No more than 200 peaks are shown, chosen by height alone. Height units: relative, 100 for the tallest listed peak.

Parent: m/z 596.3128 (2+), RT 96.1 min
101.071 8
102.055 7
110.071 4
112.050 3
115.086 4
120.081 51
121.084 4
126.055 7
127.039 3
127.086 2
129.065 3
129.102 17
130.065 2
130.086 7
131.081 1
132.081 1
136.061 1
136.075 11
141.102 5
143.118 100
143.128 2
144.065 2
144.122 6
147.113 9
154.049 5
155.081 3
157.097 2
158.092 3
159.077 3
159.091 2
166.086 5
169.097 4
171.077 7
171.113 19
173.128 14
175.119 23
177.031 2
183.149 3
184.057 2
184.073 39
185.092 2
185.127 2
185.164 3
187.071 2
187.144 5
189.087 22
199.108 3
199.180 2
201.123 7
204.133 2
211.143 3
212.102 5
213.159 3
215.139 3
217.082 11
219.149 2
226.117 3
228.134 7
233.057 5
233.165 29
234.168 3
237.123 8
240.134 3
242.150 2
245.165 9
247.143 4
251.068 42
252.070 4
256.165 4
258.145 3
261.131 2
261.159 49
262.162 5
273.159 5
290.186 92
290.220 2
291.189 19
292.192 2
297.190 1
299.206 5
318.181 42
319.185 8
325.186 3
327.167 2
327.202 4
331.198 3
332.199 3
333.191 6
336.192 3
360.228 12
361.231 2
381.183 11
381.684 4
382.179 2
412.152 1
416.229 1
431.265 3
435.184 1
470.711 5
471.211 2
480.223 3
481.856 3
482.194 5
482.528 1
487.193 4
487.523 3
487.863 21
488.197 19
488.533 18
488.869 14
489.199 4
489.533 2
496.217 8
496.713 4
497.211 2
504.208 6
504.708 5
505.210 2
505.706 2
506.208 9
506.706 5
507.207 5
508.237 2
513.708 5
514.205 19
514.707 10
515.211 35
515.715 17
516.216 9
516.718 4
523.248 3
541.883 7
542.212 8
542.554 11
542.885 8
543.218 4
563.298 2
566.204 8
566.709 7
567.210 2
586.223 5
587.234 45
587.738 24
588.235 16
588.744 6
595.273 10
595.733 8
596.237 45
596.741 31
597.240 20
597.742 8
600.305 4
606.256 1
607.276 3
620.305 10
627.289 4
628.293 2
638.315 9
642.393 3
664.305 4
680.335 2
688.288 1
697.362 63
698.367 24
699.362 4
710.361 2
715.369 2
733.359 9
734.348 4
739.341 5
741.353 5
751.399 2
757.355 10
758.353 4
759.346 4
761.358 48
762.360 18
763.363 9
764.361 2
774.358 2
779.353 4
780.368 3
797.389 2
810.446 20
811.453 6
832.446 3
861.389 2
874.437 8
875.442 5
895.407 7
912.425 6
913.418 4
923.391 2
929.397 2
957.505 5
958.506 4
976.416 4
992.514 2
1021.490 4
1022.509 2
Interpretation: [Carbamidomethyl]-LFLPGGLM[Oxidation]DR 0.85
Calculated mass: 1190.6118 Da; Error: -0.6 ppm; Explained intensity: 35%; Bond coverage: 5 of 9
Fragment matches:
y1+: 175.119
y6+: 664.305
y7+: 761.358
y7++: 381.183
y8+: 874.437
b1+: 171.113
b2+: 318.181
b3+: 431.265
y1-NH3+: 158.092
y6-CH4SO+: 600.305
y7-CH4SO+: 697.362
y8-CH4SO+: 810.446
a1+: 143.118
a2+: 290.186
int PGG: 212.102
int GGL: 228.134
int LPGG: 325.186
imm. F: 120.081
imm. F M+1: 121.084
a1+ M+1: 144.122
a2+ M+1: 291.189
a2+ M+2: 292.192
b2+ M+1: 319.185
y7++ M+1: 381.684
y7-CH4SO+ M+1: 698.367
y7+ M+1: 762.360
y7+ M+2: 763.363
y7+ M+3: 764.361
y8-CH4SO+ M+1: 811.453
y8+ M+1: 875.442

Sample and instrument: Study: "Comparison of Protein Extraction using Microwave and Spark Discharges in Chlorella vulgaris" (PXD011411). The sample derives from Chlorella vulgaris. Conditions of this sample: material: whole cells; treatment: spark discharge; extract: pellet; time: directly processed. The sample was digested using trypsin. Instrument: Q Exactive, HCD.